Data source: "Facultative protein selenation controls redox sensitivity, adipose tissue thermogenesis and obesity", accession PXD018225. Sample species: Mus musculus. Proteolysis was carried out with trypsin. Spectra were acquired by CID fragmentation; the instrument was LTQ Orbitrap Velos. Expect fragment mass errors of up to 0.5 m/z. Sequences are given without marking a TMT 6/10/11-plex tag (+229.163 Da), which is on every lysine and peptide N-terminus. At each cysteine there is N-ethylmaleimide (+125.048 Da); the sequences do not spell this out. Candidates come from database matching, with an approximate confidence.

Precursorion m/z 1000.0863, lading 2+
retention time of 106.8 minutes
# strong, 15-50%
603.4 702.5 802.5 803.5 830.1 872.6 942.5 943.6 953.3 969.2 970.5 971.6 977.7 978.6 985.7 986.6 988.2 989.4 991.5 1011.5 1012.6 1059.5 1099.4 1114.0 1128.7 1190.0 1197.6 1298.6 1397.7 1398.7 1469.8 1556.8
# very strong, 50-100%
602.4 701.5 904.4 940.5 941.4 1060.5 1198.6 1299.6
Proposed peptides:
#1 TISAVTWAPAAVLGTVGR 0.90
Precursor error: +5.8 ppm
Bond coverage: 4 of 17
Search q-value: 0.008
From protein: Perilipin-1 (Plin1, Q8CGN5)
Observed mass: 1998.158 Da
Peptide ends: one end was not made by the enzyme
Matched peaks: 940.5 y10, 1011.5 y11, 1197.6 y12, 1298.6 y13, 802.5 b6, 988.2 b7, 1059.5 b8, 970.5 b7-H2O, 602.4 y6 or b4, 701.5 y7 or b5, 1397.7 y14 or b12, 803.5 b6 iso1